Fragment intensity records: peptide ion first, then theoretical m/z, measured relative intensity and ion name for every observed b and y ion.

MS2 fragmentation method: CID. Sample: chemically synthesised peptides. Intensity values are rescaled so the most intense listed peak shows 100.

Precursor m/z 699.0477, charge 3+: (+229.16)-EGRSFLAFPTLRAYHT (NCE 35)
286.67 1 b3^2
330.19 1 b4^2
359.21 1 b1
403.72 2 b5^2
416.23 1 b2
420.19 2 y3
460.26 3 b6^2
479.76 3 y8^2
491.22 1 y4
495.78 11 b7^2
553.29 3 y9^2
569.32 20 b8^2
588.81 3 y10^2
617.84 3 b9^2
645.35 3 y11^2
647.33 2 y5
659.37 100 b4
668.37 11 b10^2
724.91 2 b11^2
760.41 2 y6
802.96 4 b12^2
838.48 3 b13^2
840.45 3 y14^2
861.46 2 y7
868.97 7 y15^2
919.52 5 b6
958.51 15 y8
988.54 3 b15^2
990.56 4 b7
1105.58 3 y9
1137.63 3 b8
1176.62 1 y10

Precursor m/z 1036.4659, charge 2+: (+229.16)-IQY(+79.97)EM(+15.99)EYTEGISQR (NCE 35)
303.18 2 y2
343.25 29 b1
390.21 35 y3
471.31 22 b2
477.24 2 y8^2
503.29 7 y4
560.32 100 y5
615.28 1 y10^2
689.36 34 y6
714.34 14 b3
790.41 44 y7
801.31 3 y12^2
843.39 41 b4
865.34 4 y13^2
953.47 67 y8
990.42 30 b5
1082.51 17 y9
1119.46 38 b6
1229.55 20 y10
1282.53 33 b7
1358.59 7 y11
1383.57 6 b8
1512.62 34 b9
1569.64 5 b10
1601.62 12 y12
1682.72 33 b11
1729.68 4 y13
1897.81 10 b13

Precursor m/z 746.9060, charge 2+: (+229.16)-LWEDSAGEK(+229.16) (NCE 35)
343.25 37 b1
376.28 32 y1
505.32 6 y2
529.33 18 b2
562.34 24 y3
633.38 13 y4
658.38 25 b3
720.41 100 y5
773.40 80 b4
835.44 27 y6
860.44 6 b5
931.47 7 b6
964.48 14 y7
988.49 3 b7
1117.54 9 b8
1150.56 19 y8

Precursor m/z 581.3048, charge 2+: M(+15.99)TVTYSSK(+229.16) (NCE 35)
249.09 18 b2
348.16 28 b3
376.28 23 y1
449.21 17 b4
457.26 4 y6^2
463.31 36 y2
550.34 100 y3
612.27 7 b5
699.30 6 b6
713.40 42 y4
786.33 3 b7
814.45 83 y5
913.52 14 y6